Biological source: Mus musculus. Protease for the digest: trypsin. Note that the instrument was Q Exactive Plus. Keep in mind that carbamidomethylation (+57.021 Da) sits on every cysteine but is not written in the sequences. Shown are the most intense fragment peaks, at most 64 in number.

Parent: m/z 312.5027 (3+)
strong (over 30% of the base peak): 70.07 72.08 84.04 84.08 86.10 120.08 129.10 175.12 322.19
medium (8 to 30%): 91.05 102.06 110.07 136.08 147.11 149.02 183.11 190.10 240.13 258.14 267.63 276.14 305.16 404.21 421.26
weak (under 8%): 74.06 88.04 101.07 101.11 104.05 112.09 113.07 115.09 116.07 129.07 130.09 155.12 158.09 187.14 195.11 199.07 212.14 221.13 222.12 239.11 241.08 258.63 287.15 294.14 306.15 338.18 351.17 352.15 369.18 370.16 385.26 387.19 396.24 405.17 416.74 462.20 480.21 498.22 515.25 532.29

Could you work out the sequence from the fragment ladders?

For precursor m/z 312.5027 and charge 3+: neutral mass 934.486 Da.

y ladder, read from the C-terminal end, beginning with water plus a proton (19.018):
y1 175.12: +156.10 = R
y2 322.19: +147.07 = F
y3 421.26: +99.07 = V
Beyond the last y ion, up to the whole peptide (MH+): 514.23 = a gap that this step does not resolve

For the b series, read from the N-terminus and start from a proton (1.007):
b2 258.14: +257.13 = a gap (could be A + W, or E + K, or R + T, in either order)
b3 387.19: +129.05 = E
b4 515.25: +128.06 = Q
Subtracting water and the last b ion from MH+: 402.23 = a gap that this step does not resolve

Reading, N- to C-terminus: <gap 257.13>EQVFR (unresolved stretches are given as masses).

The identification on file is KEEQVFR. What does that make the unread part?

257.13 = KE (calculated 257.138)
Calculated mass 934.487 Da; observed 934.486 Da.

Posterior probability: 0.99
Explained peaks:
- y2, 322.19
- immonium V, 72.08
- immonium E-H2O, 84.04
- immonium K-NH3, 84.08
- y1, 175.12
- immonium F, 120.08
- immonium E, 102.06
- y3, 421.26
- b2-H2O, 240.13
- y2-NH3, 305.16
- b2, 258.14
- b3, 387.19
- y1-NH3, 158.09
- b3-H2O, 369.18
- y4-NH3, 532.29
- immonium Q, 101.07
- b4-NH3, 498.22
- immonium R-NH3, 112.09
- a1, 101.11
- b3-NH3, 370.16
- b4, 515.25